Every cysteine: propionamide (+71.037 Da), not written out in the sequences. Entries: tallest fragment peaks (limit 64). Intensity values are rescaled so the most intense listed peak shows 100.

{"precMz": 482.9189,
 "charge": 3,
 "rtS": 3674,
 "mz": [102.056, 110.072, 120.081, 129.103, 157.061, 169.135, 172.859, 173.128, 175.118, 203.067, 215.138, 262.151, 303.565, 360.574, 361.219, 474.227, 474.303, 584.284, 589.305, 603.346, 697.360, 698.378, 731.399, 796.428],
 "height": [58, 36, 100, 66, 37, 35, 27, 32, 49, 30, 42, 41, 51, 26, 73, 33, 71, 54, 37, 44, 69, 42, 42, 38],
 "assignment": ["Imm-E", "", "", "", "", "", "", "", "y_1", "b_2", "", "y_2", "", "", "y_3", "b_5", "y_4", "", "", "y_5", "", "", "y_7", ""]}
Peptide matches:
1. SDSALLEGAELVSR (0.99)
Formula: C60H103N17O24; Matched intensity: 39%; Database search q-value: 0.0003; Protein's organism: Bos taurus; Neutral mass: 1445.735 Da; Order taken from the database: S1-D2, S3-L5, L6-E7, G8-A9

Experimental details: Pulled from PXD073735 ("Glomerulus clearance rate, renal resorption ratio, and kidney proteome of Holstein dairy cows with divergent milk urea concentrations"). Organism of origin: Bos taurus. Experimental condition: strain: German Holstein; material: kidney cortex and medulla; medium: total mixed ration, 15% crude protein. For digestion, trypsin was used. MS used: Q Exactive HF.